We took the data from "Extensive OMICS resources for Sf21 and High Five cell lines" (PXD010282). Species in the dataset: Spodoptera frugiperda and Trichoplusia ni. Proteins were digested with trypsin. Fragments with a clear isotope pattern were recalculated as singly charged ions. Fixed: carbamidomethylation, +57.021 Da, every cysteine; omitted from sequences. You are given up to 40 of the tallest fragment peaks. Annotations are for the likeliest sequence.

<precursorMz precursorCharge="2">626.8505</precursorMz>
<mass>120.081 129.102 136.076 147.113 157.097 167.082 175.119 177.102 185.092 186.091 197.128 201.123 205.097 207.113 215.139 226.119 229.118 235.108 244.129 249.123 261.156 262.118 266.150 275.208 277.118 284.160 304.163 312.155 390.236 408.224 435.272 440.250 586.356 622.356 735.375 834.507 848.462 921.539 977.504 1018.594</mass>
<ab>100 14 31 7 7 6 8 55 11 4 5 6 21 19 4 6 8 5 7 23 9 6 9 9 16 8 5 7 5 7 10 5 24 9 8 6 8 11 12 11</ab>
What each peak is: y1 (147.11), y2 (261.16), y3 (408.22), y5 (622.36), y7 (834.51), y8 (921.54), y9 (1018.59), b2 (235.11), y1-H2O (129.10), y2-NH3 (244.13), a2 (207.11), a3 (304.16), internal PS-CO (157.10), internal PS-H2O (167.08), internal PS (185.09), internal LT-H2O (197.13), internal LT (215.14), internal FN (262.12), internal PSV-H2O (266.15), internal PSV (284.16), imm F (120.08), imm Y (136.08)
First choice: YAPSVLTLFNK (near certain, 99%)
Formula: C60H93N13O16
Calculated monoisotopic mass: 1251.6863 Da
Precursor error: +0.1 ppm
Backbone bonds with an ion: 7 of 10
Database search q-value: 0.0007
Protein match: Uncharacterized protein LOC118276548 (LOC118276548, A0A9R0DF67)
Residues: 557-567
Species: Spodoptera frugiperda